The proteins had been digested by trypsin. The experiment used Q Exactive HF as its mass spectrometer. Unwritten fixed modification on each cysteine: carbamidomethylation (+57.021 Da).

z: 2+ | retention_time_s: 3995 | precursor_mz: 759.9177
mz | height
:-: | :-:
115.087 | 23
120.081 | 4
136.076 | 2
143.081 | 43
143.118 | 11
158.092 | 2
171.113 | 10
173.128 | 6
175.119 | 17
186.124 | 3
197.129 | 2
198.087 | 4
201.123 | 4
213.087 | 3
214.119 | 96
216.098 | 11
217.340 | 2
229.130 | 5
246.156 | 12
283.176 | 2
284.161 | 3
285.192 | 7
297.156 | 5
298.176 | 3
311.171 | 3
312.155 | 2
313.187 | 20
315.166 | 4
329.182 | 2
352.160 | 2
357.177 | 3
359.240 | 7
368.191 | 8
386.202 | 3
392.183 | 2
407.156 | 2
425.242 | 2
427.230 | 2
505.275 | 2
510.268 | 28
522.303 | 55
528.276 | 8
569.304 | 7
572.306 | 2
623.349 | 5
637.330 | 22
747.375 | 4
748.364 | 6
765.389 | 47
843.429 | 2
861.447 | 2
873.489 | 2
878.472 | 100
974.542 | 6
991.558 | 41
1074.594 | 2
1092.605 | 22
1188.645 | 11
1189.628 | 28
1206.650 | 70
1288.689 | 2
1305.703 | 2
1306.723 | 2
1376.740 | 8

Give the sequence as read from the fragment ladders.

Precursor: m/z 759.9177; charge: 2+; neutral mass: 1517.821 Da.

With water plus a proton (19.018) as the starting point, the y ladder from the C-terminus reads:
y1 175.119: +156.101 = R
y2 246.156: +71.037 = A
y3 359.240: +113.084 = L/I
y4 522.303: +163.063 = Y
y5 637.330: +115.027 = D
y6 765.389: +128.059 = Q
y7 878.472: +113.083 = L/I
y8 991.558: +113.086 = L/I
y9 1092.605: +101.047 = T
y10 1206.650: +114.045 = N
The whole peptide (MH+) lies 312.18 above the last y ion, matching a gap of unknown composition

b ladder, read from the N-terminal end, beginning with a proton (1.007):
b? 143.081: +142.074 = a mass that would fit A + A
b? 214.119: +71.038 = A
b? 313.187: +99.068 = V
b? 427.230: +114.043 = N
b? 528.276: +101.046 = T

These singly charged ions give only part of the sequence: {142.074}AVNTLLQDYLAR. L is written for L/I.

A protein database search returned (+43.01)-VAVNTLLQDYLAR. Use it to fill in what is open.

(+43.01)-V weighs 142.074, for the gap of 142.074.
The whole peptide comes to 1517.820 Da, against 1517.821 measured.

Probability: 90%
What each peak is: y(7) = 878.472; b(2) = 214.119; y(10) = 1206.650; y(4) = 522.303; y(6) = 765.389; b(1) = 143.081; y(8) = 991.558; b(5)-H2O = 510.268; y(10)-NH3 = 1189.628; a(1) = 115.087; y(5) = 637.330; y(9) = 1092.605; b(3) = 313.187; y(1) = 175.119; y(2) = 246.156; NT internal = 216.098; AV-CO internal = 143.118; y(10)-H2O = 1188.645; AV internal = 171.113; b(5) = 528.276; a(3) = 285.192; y(3) = 359.240; y(6)-NH3 = 748.364; VNT-H2O internal = 297.156; y(2)-NH3 = 229.130; b(6)-H2O = 623.349; NT-H2O internal = 198.087; y(6)-H2O = 747.375; VNT internal = 315.166; AVNT internal = 386.202; a(2) = 186.124; LQD internal = 357.177; NTL-H2O internal = 311.171; y(9)-H2O = 1074.594; y(11)-NH3 = 1288.689; y(4)-NH3 = 505.275; QDY internal = 407.156; NTL internal = 329.182; y(7)-NH3 = 861.447; imm(Y) = 136.076; y(1)-NH3 = 158.092; b(4) = 427.230; DYL internal = 392.183